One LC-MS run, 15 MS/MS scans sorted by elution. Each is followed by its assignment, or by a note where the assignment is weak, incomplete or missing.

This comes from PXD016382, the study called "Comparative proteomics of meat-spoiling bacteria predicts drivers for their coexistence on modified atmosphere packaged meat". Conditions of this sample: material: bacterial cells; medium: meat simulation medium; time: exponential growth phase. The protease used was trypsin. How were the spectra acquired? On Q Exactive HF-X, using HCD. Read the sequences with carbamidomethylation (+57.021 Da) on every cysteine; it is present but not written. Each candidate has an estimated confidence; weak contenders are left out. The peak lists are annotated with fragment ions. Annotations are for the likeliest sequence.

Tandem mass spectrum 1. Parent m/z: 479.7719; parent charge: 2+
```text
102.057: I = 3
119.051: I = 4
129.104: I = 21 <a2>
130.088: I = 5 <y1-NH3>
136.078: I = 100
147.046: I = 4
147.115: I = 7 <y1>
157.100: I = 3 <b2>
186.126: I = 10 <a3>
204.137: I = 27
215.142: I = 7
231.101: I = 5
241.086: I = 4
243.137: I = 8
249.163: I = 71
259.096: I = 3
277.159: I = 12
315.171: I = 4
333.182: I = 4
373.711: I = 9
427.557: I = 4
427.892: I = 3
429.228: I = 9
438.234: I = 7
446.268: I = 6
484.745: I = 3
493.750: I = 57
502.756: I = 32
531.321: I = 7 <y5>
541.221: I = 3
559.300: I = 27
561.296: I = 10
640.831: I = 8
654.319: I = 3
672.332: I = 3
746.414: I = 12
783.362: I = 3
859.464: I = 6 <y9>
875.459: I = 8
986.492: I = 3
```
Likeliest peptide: VGGVDPSVTK, highly likely, 90%
Mods: none | Chemical formula: C41H71N11O15 | Protein's organism: Brochothrix thermosphacta | Observed mass: 957.529 Da

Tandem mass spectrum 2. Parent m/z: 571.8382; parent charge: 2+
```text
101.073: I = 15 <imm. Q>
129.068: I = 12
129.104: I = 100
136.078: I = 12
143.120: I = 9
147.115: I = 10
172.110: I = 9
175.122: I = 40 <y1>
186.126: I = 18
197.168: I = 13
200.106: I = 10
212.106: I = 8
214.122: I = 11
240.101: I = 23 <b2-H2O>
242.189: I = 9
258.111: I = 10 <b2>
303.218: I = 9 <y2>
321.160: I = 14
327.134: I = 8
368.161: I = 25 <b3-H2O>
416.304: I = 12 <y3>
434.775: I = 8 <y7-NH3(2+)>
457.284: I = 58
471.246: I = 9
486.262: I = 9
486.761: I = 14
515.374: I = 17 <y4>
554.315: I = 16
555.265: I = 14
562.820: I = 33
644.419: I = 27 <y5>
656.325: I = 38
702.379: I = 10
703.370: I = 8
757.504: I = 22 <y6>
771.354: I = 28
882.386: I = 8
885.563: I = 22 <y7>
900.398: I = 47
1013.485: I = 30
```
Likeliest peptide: EQQLEVIKR, almost certain, 99%
Mods: none | Chemical formula: C49H87N15O16 | Observed mass: 1141.662 Da

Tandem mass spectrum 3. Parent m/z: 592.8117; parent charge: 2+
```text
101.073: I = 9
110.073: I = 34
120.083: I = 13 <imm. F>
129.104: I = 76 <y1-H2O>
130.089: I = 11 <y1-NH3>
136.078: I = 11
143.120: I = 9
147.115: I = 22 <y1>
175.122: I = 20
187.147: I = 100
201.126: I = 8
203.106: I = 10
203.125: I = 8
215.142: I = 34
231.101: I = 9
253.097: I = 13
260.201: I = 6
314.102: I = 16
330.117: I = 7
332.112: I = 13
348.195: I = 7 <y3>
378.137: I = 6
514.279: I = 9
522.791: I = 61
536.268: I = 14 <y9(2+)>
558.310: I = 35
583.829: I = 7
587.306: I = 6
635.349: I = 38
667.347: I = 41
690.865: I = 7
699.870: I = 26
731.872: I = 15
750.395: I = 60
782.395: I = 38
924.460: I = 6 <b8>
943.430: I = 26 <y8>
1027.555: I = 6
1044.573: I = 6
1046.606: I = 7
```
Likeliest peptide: LKGFFEDSNK, highly likely, 90%
Mods: none | Chemical formula: C54H81N13O17 | Protein's organism: Brochothrix thermosphacta | Observed mass: 1183.609 Da

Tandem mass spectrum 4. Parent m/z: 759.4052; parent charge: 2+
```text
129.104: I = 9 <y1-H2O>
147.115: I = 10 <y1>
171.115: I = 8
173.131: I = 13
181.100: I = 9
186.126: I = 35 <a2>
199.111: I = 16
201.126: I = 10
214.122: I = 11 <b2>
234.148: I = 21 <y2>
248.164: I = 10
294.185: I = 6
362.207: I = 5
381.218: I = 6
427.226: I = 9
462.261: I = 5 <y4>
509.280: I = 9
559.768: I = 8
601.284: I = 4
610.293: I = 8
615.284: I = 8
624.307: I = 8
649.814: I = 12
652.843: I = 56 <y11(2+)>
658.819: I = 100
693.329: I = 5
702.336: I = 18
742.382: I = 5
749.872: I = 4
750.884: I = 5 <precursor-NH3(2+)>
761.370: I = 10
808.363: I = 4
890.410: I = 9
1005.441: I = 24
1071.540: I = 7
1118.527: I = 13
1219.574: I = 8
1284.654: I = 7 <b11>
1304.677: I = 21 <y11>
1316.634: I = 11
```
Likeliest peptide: NVPFNNRVDLDSK, highly likely, 90%
Mods: none | Chemical formula: C65H104N20O22 | Observed mass: 1516.796 Da
Probably mixed in: LSPTIDEHDFNTK (2+, m/z 758.88): b2 201.126, y2 248.164, y3 362.207, y4 509.280, y5 624.307, y6 761.370, y7 890.410, y8 1005.441, y9 1118.527, y10 1219.574, y11 1316.634

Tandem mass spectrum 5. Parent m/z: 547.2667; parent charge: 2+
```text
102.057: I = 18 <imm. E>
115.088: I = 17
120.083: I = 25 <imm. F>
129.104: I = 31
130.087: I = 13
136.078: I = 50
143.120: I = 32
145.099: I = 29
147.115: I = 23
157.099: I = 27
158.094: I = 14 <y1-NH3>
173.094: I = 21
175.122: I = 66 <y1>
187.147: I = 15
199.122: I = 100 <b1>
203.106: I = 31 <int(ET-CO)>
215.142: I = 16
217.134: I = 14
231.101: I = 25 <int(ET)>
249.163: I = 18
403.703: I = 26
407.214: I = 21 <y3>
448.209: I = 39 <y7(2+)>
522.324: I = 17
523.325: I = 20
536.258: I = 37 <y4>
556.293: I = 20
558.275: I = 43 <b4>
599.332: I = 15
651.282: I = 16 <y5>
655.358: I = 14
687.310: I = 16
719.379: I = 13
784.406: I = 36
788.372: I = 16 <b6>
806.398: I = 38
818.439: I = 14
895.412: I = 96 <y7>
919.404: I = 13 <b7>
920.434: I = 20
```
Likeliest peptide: [+42.0106]-RPFDETMR, almost certain, 99%
Mods: acetylation on the N-terminus | Chemical formula: C46H72N14O15S | Observed mass: 1092.519 Da

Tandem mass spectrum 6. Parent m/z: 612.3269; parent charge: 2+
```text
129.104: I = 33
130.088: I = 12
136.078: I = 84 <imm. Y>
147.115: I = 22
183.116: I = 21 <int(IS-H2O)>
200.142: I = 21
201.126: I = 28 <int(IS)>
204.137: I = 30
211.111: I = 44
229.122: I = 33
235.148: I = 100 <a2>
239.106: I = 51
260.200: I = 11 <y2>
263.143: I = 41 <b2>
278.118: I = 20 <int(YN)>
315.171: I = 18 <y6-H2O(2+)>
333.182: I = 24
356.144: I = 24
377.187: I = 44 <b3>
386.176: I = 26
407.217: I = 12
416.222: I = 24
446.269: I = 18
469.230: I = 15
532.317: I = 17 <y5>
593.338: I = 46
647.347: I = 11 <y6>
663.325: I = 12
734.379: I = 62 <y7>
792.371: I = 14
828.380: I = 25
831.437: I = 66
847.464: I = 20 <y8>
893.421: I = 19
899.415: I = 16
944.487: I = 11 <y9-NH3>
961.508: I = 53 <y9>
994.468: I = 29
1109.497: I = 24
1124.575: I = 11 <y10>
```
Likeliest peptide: VYNISDGNTKI, almost certain, 99%
Mods: none | Chemical formula: C53H86N14O19 | Protein's organism: Brochothrix thermosphacta | Observed mass: 1222.639 Da

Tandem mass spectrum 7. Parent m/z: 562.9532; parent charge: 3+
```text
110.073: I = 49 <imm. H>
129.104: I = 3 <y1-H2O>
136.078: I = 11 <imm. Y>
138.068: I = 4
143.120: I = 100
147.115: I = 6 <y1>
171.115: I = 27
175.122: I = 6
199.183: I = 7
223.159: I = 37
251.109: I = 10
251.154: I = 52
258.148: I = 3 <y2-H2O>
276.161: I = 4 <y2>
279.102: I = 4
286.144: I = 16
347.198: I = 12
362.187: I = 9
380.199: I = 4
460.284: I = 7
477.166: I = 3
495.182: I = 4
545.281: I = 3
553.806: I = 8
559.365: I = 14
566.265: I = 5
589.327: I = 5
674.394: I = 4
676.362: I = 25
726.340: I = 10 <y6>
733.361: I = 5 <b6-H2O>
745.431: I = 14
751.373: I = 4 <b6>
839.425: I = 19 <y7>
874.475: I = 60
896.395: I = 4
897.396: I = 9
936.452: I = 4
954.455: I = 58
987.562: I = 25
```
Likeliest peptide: ELLHEEPIYTEGEK, highly likely, 90%
Mods: none | Chemical formula: C75H115N17O27 | Protein's organism: Brochothrix thermosphacta | Observed mass: 1685.838 Da
Probably mixed in: HLEADLASIR (2+, m/z 562.81): y1 175.122, b2 251.154, b3 380.199, y5 559.365, b5 566.265, y6 674.394, y7 745.431, y8 874.475, y9 987.562

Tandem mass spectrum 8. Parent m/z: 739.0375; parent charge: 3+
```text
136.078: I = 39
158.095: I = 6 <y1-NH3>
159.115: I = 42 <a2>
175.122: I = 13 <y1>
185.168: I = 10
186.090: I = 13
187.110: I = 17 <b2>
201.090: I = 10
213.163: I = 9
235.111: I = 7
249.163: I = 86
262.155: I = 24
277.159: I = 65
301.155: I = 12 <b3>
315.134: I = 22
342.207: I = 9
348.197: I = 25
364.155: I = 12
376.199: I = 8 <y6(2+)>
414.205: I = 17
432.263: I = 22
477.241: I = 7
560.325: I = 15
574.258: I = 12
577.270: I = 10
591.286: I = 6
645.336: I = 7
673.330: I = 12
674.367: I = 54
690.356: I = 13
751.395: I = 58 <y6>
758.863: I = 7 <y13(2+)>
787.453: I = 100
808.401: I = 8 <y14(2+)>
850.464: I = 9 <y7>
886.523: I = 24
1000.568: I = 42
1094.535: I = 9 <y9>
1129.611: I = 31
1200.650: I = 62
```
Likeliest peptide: SVNAEVVSSTFDEVPENHVR, highly likely, 90%
Mods: none | Chemical formula: C94H147N27O35 | Protein's organism: Brochothrix thermosphacta | Observed mass: 2214.091 Da
Probably mixed in: IYAENVLNQGISR (2+, m/z 738.91): y2 262.155, b2 277.159, b3 348.197, y4 432.263, b4 477.241, y5 560.325, b5 591.286, y6 674.367, b6 690.356, y7 787.453, y8 886.523, y9 1000.568, y10 1129.611, y11 1200.650

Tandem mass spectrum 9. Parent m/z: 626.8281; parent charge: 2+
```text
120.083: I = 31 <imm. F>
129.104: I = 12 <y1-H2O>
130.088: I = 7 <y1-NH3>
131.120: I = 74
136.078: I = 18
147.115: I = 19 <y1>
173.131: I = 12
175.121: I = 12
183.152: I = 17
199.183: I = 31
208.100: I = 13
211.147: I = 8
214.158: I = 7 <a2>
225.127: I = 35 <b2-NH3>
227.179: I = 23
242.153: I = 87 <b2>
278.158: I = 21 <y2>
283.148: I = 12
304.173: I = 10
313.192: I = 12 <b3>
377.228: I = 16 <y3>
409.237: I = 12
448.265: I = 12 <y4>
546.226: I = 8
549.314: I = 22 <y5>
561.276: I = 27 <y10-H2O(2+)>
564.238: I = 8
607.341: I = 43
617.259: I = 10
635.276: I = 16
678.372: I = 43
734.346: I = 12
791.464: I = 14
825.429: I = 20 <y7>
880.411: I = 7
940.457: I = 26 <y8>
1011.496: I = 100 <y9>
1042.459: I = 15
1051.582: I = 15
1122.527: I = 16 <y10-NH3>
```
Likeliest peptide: LQADFETAVMK, almost certain, 99%
Mods: none | Chemical formula: C55H89N13O18S | Protein's organism: Brochothrix thermosphacta | Observed mass: 1251.642 Da

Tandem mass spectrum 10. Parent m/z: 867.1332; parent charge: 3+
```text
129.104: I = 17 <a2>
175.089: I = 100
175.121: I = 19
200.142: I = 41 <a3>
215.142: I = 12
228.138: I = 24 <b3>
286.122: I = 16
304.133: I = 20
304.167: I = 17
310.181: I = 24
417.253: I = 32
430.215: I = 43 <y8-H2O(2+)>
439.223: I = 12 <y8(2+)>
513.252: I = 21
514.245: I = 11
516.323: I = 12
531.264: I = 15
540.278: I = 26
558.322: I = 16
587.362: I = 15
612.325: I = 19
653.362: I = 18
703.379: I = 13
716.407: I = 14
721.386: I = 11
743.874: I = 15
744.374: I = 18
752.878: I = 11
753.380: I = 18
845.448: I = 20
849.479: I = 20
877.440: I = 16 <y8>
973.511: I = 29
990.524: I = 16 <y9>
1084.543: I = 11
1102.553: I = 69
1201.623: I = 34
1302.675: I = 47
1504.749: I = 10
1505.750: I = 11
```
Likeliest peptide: GVATTPHNIQLTQTFIEEQTGVSK, about even, 60% or anything else, about even, 40%
Observed mass: 2598.378 Da

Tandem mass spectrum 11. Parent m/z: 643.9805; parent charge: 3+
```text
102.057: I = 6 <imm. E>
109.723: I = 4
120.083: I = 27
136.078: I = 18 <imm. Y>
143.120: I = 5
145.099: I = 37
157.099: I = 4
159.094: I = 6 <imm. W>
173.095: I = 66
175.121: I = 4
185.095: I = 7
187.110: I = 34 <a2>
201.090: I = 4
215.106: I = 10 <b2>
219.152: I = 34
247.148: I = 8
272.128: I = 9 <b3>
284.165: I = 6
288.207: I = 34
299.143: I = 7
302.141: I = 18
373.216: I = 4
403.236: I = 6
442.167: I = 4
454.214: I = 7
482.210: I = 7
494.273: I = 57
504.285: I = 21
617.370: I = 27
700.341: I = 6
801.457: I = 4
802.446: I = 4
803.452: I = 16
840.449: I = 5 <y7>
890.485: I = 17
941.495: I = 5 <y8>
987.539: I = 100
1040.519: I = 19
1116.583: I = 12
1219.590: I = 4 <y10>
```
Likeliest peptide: DVGIYYDYTGIEHWAK, highly likely, 90%
Mods: none | Chemical formula: C91H124N20O27 | Observed mass: 1928.920 Da
Probably mixed in: TAEPSWLTDLR (2+, m/z 644.84): b2 173.095, y1 175.121, y2 288.207, b3 302.141, y3 403.236, y4 504.285, y5 617.370, y6 803.452, y7 890.485, y8 987.539, y9 1116.583

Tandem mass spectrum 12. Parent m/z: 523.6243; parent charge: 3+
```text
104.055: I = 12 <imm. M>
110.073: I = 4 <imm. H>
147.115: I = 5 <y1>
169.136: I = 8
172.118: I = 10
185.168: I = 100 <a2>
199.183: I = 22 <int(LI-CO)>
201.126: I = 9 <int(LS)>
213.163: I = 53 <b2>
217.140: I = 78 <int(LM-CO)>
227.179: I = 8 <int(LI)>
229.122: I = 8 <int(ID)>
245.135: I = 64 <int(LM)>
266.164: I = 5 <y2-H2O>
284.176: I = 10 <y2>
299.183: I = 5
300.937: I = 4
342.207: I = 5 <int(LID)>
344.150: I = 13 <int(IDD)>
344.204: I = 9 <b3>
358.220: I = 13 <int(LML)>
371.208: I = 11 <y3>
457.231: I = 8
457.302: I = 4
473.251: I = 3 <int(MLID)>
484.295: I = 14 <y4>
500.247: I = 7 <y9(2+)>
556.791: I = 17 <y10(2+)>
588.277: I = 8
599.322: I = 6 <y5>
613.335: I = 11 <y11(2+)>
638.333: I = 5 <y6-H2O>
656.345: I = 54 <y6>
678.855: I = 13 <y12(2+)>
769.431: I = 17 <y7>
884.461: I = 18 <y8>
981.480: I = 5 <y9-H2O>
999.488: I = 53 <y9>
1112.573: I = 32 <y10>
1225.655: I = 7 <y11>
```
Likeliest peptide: VLMLIDDIGDLSHK, almost certain, 99%
Mods: none | Chemical formula: C69H117N17O22S | Protein's organism: Brochothrix thermosphacta | Observed mass: 1567.851 Da

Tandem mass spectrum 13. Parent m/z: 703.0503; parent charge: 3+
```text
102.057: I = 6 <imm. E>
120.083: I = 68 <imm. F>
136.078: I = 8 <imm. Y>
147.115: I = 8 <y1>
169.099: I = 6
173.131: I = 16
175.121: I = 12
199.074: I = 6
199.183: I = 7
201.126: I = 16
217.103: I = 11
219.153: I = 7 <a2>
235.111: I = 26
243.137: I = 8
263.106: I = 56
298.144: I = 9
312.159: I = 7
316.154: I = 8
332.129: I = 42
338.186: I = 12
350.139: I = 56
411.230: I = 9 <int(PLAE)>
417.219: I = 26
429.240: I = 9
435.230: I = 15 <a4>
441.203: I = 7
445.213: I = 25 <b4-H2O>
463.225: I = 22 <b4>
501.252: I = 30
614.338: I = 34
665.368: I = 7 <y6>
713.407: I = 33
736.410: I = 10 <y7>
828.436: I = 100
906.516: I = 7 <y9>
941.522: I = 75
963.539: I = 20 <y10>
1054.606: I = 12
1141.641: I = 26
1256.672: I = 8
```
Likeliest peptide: VFDTPLAESAIGGLANGLAYK, highly likely, 90%
Mods: none | Chemical formula: C96H151N23O30 | Protein's organism: Brochothrix thermosphacta | Observed mass: 2106.129 Da
Probably mixed in: FDSLIDVIYYR (2+, m/z 702.37): y1 175.121, b2 263.106, y2 338.186, b3 350.139, y3 501.252, y4 614.338, y5 713.407, y6 828.436, y7 941.522, y8 1054.606, y9 1141.641, y10 1256.672

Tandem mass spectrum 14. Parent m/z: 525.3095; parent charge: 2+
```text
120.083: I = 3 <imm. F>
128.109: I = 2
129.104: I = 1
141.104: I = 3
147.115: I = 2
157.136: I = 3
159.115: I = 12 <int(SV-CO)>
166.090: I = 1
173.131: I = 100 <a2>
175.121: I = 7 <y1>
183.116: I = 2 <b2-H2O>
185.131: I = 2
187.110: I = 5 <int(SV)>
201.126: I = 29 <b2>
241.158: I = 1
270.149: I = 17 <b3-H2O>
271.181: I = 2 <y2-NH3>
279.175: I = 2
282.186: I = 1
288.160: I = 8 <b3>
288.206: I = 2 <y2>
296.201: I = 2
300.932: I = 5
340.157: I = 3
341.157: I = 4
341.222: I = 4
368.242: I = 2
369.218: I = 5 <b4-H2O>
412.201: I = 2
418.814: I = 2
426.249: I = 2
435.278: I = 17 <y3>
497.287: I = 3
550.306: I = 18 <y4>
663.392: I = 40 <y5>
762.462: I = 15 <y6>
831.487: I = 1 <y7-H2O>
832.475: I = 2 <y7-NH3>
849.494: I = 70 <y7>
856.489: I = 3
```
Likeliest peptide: SLSVLDFLR, almost certain, 99%
Mods: none | Chemical formula: C48H80N12O14 | Protein's organism: Brochothrix thermosphacta | Observed mass: 1048.604 Da

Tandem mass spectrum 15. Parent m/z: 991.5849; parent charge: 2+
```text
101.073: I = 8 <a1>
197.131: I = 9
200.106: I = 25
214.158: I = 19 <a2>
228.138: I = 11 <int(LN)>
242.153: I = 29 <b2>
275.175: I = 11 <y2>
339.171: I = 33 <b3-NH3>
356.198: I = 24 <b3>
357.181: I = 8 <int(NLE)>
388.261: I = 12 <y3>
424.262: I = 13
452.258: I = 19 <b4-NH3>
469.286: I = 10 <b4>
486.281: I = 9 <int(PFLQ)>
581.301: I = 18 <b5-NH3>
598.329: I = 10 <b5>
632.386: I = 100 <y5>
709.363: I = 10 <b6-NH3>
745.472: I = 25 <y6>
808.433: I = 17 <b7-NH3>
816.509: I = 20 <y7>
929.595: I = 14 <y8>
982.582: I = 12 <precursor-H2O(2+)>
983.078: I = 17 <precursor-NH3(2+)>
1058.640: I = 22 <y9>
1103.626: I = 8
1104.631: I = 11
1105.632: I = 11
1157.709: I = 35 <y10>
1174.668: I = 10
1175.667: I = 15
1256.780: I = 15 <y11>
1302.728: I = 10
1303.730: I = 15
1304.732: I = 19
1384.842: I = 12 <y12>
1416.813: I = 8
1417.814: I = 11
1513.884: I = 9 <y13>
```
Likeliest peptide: QLNLEQVVELALPFLQK, almost certain, 99%
Mods: none | Chemical formula: C92H152N22O26 | Protein's organism: Brochothrix thermosphacta | Observed mass: 1981.155 Da